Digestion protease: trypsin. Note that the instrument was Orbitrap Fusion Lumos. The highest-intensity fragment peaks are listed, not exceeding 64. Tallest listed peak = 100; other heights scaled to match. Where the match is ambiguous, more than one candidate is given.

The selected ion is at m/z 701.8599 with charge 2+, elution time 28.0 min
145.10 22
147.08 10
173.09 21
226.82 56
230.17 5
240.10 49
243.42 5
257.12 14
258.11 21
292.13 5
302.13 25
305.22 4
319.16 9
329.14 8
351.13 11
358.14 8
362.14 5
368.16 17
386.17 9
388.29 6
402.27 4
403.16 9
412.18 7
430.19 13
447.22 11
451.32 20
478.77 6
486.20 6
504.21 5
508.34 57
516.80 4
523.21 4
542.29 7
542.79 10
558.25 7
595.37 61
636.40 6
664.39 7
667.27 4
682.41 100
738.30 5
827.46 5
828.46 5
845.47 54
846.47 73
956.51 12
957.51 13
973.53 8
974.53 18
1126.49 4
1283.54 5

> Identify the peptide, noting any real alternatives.
TAEQQYSSGK(+304.21)
Estimated probability: 0.99

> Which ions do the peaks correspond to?
  451.32 y1+
  508.34 y2+
  595.37 y3+
  682.41 y4+
  845.47 y5+
  973.53 y6+
  173.09 b2+
  302.13 b3+
  430.19 b4+
  558.25 b5+
  664.39 y4-H2O+
  827.46 y5-H2O+
  956.51 y6-NH3+
  542.29 y7-H2O++
  412.18 b4-H2O+
  145.10 a2+
  240.10 internal-EQ-H2O
  257.12 internal-QQ
  258.11 internal-EQ
  292.13 internal-QY
  329.14 internal-AEQ
  368.16 internal-EQQ-H2O
  386.17 internal-EQQ
  305.22 whole tag
  828.46 y5-H2O+ M+1
  957.51 y6-NH3+ M+1

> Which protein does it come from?
Cytochrome c oxidase subunit III (ctaE, Q6MR13), residues 21 to 30.

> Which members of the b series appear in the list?
b2, b3, b4 and b5.

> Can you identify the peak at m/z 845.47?
The peak at m/z 845.47 is y5+: the last 5 residues (YSSGK), charge 1+.

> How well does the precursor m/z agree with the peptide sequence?
The calculated m/z equals 701.8603; accordingly, the error equals -0.6 ppm.